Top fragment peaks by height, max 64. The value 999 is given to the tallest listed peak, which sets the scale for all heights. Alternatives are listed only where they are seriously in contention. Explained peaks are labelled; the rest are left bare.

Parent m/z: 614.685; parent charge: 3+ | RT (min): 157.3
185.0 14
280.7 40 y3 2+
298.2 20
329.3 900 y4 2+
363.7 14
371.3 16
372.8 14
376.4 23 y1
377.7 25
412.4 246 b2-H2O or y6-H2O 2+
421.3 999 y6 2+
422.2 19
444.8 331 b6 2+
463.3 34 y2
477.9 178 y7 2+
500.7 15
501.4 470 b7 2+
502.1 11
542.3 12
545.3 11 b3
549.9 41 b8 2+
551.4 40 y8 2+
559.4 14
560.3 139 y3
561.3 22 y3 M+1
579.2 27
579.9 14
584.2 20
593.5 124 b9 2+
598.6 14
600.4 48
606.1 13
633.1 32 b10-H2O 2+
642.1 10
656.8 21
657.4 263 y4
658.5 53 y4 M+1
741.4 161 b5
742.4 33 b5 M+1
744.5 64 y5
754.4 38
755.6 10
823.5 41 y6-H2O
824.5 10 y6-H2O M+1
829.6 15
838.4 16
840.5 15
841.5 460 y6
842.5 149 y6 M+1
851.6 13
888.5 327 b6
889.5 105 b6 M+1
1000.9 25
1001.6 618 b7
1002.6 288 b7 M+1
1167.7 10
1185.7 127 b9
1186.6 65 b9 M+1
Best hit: [TMT6plex]-AEDPVFLPSPPSK[TMT6plex] - 99%
Modifications: a TMT 6/10/11-plex tag on the N-terminus and a TMT 6/10/11-plex tag on K13
Elemental formula: C80[13C]8H138N16[15N]2O24
Calculated mass: 1841.0340 Da
Bonds covered: 9 of 12
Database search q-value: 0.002
Neutral mass: 1841.033 Da
Residues whose order the peaks leave open: A1-D3, P4-V5

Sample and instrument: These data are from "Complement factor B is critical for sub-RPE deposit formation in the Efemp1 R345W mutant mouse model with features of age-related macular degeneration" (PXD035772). Organism: Mus musculus. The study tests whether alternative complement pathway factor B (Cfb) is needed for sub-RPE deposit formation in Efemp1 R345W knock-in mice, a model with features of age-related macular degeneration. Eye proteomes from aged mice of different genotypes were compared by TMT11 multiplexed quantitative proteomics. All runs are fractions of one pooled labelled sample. The peptides result from digestion with trypsin. The measurements used Orbitrap Fusion Lumos as the mass spectrometer and CID for fragmentation. Expect fragment mass errors of up to 0.5 m/z.